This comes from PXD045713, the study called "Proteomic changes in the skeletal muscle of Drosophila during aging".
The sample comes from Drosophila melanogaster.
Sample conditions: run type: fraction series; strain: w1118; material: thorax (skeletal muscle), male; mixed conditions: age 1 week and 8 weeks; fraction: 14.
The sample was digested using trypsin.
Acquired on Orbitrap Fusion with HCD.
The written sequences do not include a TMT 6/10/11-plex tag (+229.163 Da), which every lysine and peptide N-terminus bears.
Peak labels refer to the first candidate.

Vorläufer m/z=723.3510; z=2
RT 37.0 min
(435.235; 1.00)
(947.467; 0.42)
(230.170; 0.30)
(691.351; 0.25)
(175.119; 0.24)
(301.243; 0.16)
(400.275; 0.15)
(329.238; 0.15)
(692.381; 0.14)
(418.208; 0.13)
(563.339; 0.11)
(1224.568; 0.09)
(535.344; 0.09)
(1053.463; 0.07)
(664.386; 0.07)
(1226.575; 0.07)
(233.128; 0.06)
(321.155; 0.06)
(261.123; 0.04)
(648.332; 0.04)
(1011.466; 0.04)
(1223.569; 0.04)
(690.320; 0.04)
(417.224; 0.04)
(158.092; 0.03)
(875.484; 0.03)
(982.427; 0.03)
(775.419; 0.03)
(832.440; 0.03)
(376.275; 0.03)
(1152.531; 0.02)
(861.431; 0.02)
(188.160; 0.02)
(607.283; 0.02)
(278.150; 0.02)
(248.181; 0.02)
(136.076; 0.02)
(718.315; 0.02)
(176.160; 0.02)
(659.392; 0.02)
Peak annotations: [(175.119, "y1 +R"), (435.235, "y3 +PY"), (607.283, "y5 +GD"), (329.238, "b1 +V"), (400.275, "b2 +A"), (563.339, "b3 +Y"), (692.381, "b4 +E"), (1011.466, "b7 +M[Oxidation]GD"), (158.092, "y1-NH3"), (321.155, "y2-NH3"), (417.224, "y3-H2O"), (418.208, "y3-NH3"), (690.320, "y6-CH4SO"), (982.427, "y8-CH4SO"), (1053.463, "y9-CH4SO"), (775.419, "b5-CH4SO"), (832.440, "b6-CH4SO"), (947.467, "b7-CH4SO"), (301.243, "a1"), (535.344, "a3"), (664.386, "a4"), (691.351, "precursor-CH4SO^2+"), (233.128, "int(PY-CO)"), (261.123, "int(PY)"), (136.076, "imm Y"), (230.170, "whole tag")]
Interpretation: VAYEM[Oxidation]GDPYR
Est. probability: 0.99
Close rivals: nothing close
Chemical formula: C61[13C]4H97N14[15N]O20S
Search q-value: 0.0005
Protein's organism: Drosophila melanogaster
Order not fixed by the main ion series: G6-D7, P8-Y9